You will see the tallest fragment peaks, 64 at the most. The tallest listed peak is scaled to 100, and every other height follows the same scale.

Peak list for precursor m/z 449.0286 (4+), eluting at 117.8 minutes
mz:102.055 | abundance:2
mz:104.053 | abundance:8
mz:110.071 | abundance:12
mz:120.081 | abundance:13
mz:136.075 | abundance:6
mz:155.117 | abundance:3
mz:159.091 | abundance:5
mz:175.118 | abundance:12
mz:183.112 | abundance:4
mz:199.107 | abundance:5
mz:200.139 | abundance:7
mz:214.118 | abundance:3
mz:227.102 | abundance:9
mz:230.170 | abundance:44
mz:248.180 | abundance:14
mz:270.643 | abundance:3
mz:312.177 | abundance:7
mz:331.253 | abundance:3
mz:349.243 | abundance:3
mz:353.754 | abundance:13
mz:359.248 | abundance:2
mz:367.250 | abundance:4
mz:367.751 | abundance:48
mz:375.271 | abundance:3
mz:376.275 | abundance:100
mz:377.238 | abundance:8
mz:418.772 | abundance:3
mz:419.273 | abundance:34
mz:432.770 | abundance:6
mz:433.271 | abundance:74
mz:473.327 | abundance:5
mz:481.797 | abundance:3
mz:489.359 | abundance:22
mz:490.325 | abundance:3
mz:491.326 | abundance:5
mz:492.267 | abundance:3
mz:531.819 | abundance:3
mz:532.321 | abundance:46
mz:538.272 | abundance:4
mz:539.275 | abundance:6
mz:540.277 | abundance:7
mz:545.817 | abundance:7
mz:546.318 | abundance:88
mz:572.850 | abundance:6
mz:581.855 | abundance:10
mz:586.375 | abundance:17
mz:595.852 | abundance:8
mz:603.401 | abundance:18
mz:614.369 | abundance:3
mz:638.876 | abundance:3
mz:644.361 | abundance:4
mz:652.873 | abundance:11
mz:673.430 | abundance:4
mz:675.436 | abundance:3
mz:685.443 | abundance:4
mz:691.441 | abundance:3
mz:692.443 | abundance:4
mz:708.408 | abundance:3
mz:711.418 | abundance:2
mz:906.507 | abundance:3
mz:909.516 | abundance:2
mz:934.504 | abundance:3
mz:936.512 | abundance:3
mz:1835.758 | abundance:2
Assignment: [TMT6plex]-FK[TMT6plex]MPEVNIK[TMT6plex] 99%
Elemental formula: C75[13C]12H144N15[15N]3O19S | Calculated mass: 1792.0889 Da | Precursor mass error: -2.0 ppm | Intensity explained: 64% | Bonds covered: 8 of 8 | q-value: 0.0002 | Neutral mass: 1792.085 Da | Stretches of unproven order: none
Peak assignments: y1 = 376.275, b5^2 = 546.318, b3^2 = 433.271, b2^2 = 367.751, intact tag = 230.170, y2 = 489.359, y3 = 603.401, y3-17 = 586.375, immonium F = 120.081, b7^2 = 652.873, PE internal = 227.102, b1 = 377.238, b6^2 = 595.852, immonium M = 104.053, PE-28 internal = 199.107, y4-17 = 685.443, b7-17^2 = 644.361, a1 = 349.243, VN internal = 214.118, b4^2 = 481.797, immonium E = 102.055, y1-17 = 359.248

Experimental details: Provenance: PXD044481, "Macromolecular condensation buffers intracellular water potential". Source species: Mus musculus. Sample details: material: primary lung fibroblasts; tmt channels: control, hypoosmotic, hyperosmotic, low temperature, high temperature (duplicates) mixed in one run. Cleaved with trypsin. The instrument in this experiment was Q Exactive; ions were fragmented by HCD.